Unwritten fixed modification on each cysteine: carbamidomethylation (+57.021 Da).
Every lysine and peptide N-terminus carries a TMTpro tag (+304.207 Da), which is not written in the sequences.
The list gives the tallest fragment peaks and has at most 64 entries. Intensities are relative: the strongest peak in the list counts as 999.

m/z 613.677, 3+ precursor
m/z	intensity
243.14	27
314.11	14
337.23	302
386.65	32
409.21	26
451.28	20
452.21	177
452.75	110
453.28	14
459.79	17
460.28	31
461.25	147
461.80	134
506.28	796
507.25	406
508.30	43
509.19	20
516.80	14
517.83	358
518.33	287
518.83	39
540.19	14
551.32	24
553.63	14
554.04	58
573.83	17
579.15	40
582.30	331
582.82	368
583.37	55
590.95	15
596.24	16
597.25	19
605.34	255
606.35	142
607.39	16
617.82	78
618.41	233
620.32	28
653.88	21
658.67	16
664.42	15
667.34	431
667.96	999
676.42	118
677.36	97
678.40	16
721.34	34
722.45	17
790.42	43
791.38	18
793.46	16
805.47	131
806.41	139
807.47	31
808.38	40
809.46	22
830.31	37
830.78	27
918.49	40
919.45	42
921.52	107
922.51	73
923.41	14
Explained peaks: {"506.28": "y4+", "667.34": "b10++ or y12++", "582.82": "b8++", "517.83": "b7++", "605.34": "y5+", "461.25": "b6++", "805.47": "y7+", "676.42": "y6+", "921.52": "b6+", "617.82": "b9++", "922.51": "b6+ 13C", "790.42": "b5-H2O+", "808.38": "b5+", "918.49": "y8+", "721.34": "b4+", "620.32": "b3+", "409.21": "y3+", "809.46": "b5+ 13C", "791.38": "b5-H2O+ 13C", "722.45": "b4+ 13C"}
Candidates, best first:
1) DSLTSLLEAVPSFR [0.99]
Mods: only the fixed ones | Elemental formula: C76[13C]7H136N18[15N]2O26 | Intensity explained: 43% | Order not fixed by the main ion series: D1-L3, S12-R14

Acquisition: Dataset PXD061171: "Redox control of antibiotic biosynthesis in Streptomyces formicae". Sample source (organism): Streptomyces formicae. Experimental condition: material: whole-cell biomass; medium: SFM agar; time: 5 days growth. Cleaved with trypsin. Fragmentation by CID; spectra measured on Orbitrap Eclipse. Fragment m/z values are accurate only to about 0.5.